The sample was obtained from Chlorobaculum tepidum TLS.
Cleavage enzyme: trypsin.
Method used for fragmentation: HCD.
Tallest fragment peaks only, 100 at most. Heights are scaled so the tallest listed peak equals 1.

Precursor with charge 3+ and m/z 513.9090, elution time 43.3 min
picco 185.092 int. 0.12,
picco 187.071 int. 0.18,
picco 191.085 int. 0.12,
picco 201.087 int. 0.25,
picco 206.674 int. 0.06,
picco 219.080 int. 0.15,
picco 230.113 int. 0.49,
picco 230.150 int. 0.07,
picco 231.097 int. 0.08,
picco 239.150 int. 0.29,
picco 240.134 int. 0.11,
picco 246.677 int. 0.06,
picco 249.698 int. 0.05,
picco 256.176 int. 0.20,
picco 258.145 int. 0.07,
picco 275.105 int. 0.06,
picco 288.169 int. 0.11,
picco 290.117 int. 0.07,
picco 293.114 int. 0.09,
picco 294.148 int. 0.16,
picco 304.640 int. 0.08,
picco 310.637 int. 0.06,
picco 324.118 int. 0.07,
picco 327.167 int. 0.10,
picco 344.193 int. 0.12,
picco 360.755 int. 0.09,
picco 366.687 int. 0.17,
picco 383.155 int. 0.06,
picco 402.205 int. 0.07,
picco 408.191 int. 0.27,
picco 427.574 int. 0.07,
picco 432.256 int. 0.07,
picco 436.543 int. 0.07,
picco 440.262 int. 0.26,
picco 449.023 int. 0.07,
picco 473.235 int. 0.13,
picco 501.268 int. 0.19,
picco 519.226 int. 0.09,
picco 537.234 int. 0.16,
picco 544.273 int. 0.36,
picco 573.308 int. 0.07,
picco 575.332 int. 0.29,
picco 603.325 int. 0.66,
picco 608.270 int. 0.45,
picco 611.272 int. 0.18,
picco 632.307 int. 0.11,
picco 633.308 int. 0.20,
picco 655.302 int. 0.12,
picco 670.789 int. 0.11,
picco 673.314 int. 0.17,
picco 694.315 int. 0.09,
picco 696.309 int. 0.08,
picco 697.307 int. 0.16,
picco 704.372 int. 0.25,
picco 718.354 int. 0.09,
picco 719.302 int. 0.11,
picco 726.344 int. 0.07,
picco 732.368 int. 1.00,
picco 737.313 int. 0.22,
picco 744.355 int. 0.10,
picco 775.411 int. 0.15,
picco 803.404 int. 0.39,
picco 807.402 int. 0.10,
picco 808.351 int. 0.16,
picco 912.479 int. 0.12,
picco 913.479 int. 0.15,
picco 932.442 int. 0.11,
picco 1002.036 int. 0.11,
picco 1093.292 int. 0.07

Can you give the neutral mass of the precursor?
Multiplying (m/z − 1.00728) by 3 gives a neutral mass of 1538.705 Da.

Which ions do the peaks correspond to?
PS internal 185.092 | EA internal 201.087 | y2-CH4SO 230.150 | b2-NH3 239.150 | b2 256.176 | YE-H2O internal 275.105 | YE internal 293.114 | y2 294.148 | y5 2+ 304.640 | y3-CH4SO 344.193 | b6 2+ 366.687 | b7 2+ 402.205 | y3 408.191 | b4 440.262 | y4-CH4SO 473.235 | y4-H2O 519.226 | y4 537.234 | y5-CH4SO 544.273 | a5 575.332 | b5 603.325 | y5 608.270 | y6-CH4SO 673.314 | b12 2+ 697.307 | a6 704.372 | y6-H2O 719.302 | b6 732.368 | y6 737.313 | y7-CH4SO 744.355 | a7 775.411 | b7 803.404 | y7 808.351 | b8 932.442

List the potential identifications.
VRPSYEAEAENM[Oxidation]K
Confidence: high
Lower-ranked matches: -